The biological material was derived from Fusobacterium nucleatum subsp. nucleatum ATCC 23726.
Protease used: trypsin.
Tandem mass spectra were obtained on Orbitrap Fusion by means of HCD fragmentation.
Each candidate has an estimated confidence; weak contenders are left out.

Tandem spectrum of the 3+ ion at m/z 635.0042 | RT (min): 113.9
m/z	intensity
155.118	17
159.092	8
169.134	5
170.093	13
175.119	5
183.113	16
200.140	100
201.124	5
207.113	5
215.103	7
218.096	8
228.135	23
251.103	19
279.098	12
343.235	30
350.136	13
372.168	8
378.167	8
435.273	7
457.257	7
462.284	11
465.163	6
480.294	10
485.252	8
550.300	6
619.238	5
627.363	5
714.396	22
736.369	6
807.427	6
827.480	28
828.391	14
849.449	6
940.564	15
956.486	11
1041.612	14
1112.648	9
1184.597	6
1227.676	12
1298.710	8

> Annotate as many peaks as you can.
343.235 -> y3; 480.294 -> y4; 627.363 -> y5; 714.396 -> y6; 827.480 -> y7; 940.564 -> y8; 1041.612 -> y9; 1112.648 -> y10; 1227.676 -> y11; 1298.710 -> y12; 228.135 -> b2; 462.284 -> y4-H2O; 200.140 -> a2; 183.113 -> internal-LS-H2O; 201.124 -> internal-LS; 215.103 -> internal-VD; 251.103 -> internal-DY-CO; 279.098 -> internal-DY; 350.136 -> internal-DYA; 372.168 -> internal-SFH; 378.167 -> internal-VDY; 465.163 -> internal-DYAD; 485.252 -> internal-LSFH

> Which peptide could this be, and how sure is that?
NIVDYADATILSFHPVK
Confidence: 0.99
Likely also present: NMWTALDIKYDDFIR, charge 3, m/z 634.31; its peaks: 175.119 -> y1; 435.273 -> y3; 550.300 -> y4; 828.391 -> y6; 956.486 -> y7; 1184.597 -> y9